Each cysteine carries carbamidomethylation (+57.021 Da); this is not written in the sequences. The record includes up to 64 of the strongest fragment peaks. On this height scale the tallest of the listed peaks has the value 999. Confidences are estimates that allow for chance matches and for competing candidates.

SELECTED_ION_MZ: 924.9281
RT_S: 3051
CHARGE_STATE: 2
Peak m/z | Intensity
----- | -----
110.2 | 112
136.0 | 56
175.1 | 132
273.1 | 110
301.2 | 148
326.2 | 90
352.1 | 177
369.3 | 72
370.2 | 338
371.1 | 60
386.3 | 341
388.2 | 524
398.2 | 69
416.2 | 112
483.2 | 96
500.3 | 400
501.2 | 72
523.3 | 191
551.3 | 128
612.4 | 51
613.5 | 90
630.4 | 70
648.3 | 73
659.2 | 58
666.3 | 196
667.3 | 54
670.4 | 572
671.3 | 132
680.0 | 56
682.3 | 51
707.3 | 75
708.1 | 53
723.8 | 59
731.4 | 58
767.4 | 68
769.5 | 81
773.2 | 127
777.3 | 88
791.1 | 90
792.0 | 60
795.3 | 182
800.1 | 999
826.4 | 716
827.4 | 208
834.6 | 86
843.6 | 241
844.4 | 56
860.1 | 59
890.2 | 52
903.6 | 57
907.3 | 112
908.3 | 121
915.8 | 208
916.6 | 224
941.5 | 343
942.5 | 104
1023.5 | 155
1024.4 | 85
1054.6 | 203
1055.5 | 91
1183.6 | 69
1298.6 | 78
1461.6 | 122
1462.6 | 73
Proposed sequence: YSHYDELDGVGINPNR
Confidence: confident
Mods: none | Formula: C80H117N23O28 | Theoretical neutral mass: 1847.8438 Da | Bonds covered: 14 of 15 | Protein: Outer membrane beta-barrel protein (N4G62_04105, A0ABU5LMQ3)
Fragment assignments: 800.1 y14^2 | 826.4 y8 | 670.4 y6 | 388.2 b3 | 500.3 y4 | 941.5 y9 | 386.3 y3 | 370.2 b3-18 | 843.6 y15^2 | 827.4 y8 isotope | 915.8 prec-18^2 | 1054.6 y10 | 666.3 b5 | 523.3 a4 | 795.3 b6 | 1023.5 b8 | 671.3 y6 isotope | 175.1 y1 | 551.3 b4 | 1461.6 y13 | 908.3 b7 | 110.2 imm. H | 942.5 y9 isotope | 483.2 y4-17 | 1055.5 y10 isotope | 791.1 y14-18^2 | 613.5 y5 | 777.3 b6-18 | 834.6 y15-18^2 | 1024.4 b8 isotope | 769.5 y7 | 1298.6 y12 | 648.3 b5-18 | 1462.6 y13 isotope | 369.3 y3-17 | 501.2 y4 isotope | 1183.6 y11 | 767.4 a6 | 371.1 b3-18 isotope | 731.4 y13^2 | 667.3 b5 isotope | 890.2 b7-18

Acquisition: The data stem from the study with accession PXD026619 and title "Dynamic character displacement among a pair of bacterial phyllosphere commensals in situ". The study's record names Rhizobium sp. Leaf68 and Sphingomonas sp. Leaf257. Two leaf commensal bacteria, Sphingomonas Leaf257 and Rhizobium Leaf68, were recovered from Arabidopsis phyllosphere after mono- or co-colonization and their proteomes compared. Growth on agar served as a reference to in planta conditions. The aim was to test whether co-occurrence shifts proteome allocation. Protein digestion was performed with trypsin. Acquired on Orbitrap Fusion with HCD. Expect fragment mass errors of up to 0.5 m/z.